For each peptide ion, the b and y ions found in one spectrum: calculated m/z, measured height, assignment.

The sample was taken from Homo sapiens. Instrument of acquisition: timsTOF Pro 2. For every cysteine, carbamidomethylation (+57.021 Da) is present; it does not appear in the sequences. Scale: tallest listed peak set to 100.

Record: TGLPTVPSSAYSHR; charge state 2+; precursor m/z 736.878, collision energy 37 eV
(272.16,50) "b_3"
(369.21,94) "b_4"
(569.33,51) "b_6"
(904.43,100) "y_8"
(1003.50,93) "y_9"
(1104.54,58) "y_10"
(1201.60,31) "y_11"

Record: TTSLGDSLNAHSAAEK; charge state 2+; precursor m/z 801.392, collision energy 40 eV
(505.26,68) "y_5"
(713.36,100) "y_7"
(960.46,87) "b_10"
(1027.52,74) "y_10"
(1199.57,65) "y_12"
(1312.65,43) "y_13"

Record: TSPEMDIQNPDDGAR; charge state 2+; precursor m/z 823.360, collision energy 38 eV
(415.18,92) "b_4"
(533.23,34) "y_5"
(546.22,57) "b_5"
(630.28,95) "y_6"
(661.25,46) "b_6"
(744.33,77) "y_7"
(774.33,17) "b_7"
(872.39,45) "y_8"
(902.39,69) "b_8"
(985.47,100) "y_9"
(1016.44,63) "b_9"
(1100.50,16) "y_10"
(1231.54,64) "y_11"

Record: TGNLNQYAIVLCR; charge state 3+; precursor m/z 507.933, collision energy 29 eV
(335.15,23) "y_2"
(386.20,66) "b_4"
(448.23,81) "y_3"
(547.30,100) "y_4"
(660.39,63) "y_5"
(731.42,89) "y_6"
(791.37,78) "b_7"
(862.41,63) "b_8"

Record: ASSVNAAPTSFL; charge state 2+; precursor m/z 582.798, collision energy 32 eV
(279.17,59) "y_2"
(467.25,69) "y_4"
(530.26,100) "b_6"
(564.30,48) "y_5"
(601.29,58) "b_7"
(635.34,64) "y_6"
(706.38,78) "y_7"
(886.43,43) "b_10"
(1033.49,54) "b_11"

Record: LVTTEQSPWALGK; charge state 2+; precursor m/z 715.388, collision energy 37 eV
(213.16,23) "b_2"
(317.22,74) "y_3"
(388.26,59) "y_4"
(415.26,63) "b_4"
(544.30,33) "b_5"
(574.33,49) "y_5"
(671.39,59) "y_6"
(672.36,33) "b_6"
(758.42,100) "y_7"
(759.39,57) "b_7"
(856.44,76) "b_8"
(886.48,36) "y_8"
(1015.52,66) "y_9"
(1116.57,63) "y_10"
(1217.62,61) "y_11"

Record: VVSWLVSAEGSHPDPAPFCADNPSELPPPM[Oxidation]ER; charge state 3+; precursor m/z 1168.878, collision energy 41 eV
(286.18,36) "b_3"
(371.68,68) "y_6++"
(428.22,92) "y_7++"
(472.26,60) "b_4"
(585.34,53) "b_5"
(645.30,59) "y_5"
(684.41,100) "b_6"
(742.36,91) "y_6"
(842.48,59) "b_8"
(855.44,63) "y_7"
(936.92,48) "y_16++"
(971.52,48) "b_9"
(984.48,40) "y_8"
(1071.51,14) "y_9"
(1112.01,76) "b_21++"
(1127.00,41) "y_20++"
(1168.57,84) "y_10"
(1169.03,55) "b_22++"
(1195.53,58) "y_21++"
(1267.56,20) "y_23++"
(1282.61,15) "y_11"
(1382.14,90) "b_26++"
(1411.11,61) "y_26++"

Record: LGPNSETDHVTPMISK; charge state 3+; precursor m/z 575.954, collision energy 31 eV
(476.21,31) "b_9++"
(514.27,36) "y_9++"
(564.79,36) "y_10++"
(575.32,16) "y_5"
(576.27,30) "b_11++"
(672.83,26) "y_12++"
(676.37,26) "y_6"
(690.32,17) "b_13++"
(729.85,27) "y_13++"
(775.44,17) "y_7"
(778.37,32) "y_14++"
(806.89,100) "y_15++"
(814.36,26) "b_8"